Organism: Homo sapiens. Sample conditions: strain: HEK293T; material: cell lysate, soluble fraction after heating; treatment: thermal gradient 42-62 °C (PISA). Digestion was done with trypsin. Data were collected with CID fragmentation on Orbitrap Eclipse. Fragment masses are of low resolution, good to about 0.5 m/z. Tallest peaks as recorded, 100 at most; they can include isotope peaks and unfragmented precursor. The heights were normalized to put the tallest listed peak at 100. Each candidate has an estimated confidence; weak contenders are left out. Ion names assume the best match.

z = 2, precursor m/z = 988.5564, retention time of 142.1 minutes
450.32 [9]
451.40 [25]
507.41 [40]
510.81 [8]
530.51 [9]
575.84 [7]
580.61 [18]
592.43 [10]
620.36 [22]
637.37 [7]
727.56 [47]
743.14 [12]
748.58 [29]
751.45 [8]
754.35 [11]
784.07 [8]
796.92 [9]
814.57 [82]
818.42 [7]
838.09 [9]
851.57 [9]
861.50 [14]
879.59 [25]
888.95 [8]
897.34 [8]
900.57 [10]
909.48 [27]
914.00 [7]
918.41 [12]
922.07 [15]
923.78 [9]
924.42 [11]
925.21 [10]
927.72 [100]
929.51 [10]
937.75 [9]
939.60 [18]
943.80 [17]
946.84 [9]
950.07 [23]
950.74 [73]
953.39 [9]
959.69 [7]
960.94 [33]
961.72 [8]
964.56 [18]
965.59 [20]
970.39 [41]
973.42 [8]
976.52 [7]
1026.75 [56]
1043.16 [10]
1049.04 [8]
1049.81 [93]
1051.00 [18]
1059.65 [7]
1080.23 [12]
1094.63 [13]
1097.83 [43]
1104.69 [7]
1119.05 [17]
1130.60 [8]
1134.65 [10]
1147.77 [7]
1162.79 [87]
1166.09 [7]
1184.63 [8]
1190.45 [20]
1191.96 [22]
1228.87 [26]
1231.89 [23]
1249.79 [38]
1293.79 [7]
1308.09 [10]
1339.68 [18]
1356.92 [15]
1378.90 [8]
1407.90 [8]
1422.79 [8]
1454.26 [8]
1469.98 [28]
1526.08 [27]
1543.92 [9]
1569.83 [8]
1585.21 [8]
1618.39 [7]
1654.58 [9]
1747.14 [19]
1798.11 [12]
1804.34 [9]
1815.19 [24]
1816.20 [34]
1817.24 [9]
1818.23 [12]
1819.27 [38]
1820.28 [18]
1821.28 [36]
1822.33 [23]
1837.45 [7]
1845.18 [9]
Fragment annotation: [(927.72, "y5"), (1049.81, "b7"), (1162.79, "b8"), (814.57, "y4"), (950.74, "b6"), (1026.75, "y6"), (727.56, "y3"), (1097.83, "y7"), (507.41, "b2"), (1249.79, "b9"), (748.58, "b4"), (1469.98, "y10"), (1228.87, "y8"), (879.59, "b5"), (451.40, "y1"), (1231.89, "b9-H2O"), (620.36, "b3"), (580.61, "y2"), (1051.00, "b7 M+1"), (1356.92, "y9"), (861.50, "b5-H2O"), (592.43, "a3"), (851.57, "a5"), (1378.90, "b10-H2O")]
Leading candidate: [TMTpro]-SDLQMAVLSFEK[TMTpro], 99%
Modified residues: a TMTpro tag on the N-terminus and a TMTpro tag on K12
Elemental formula: C76[13C]14H148N16[15N]4O26S
Monoisotopic mass: 1975.0945 Da
Error: +1.9 ppm
Intensity explained: 48%
Backbone bonds with an ion: 10 of 11
Protein match: Ubiquitin-like modifier-activating enzyme 6 (UBA6, A0AVT1)
Location: 840-851
Organism: Homo sapiens
Neutral mass: 1975.098 Da
Order taken from the database: S1-D2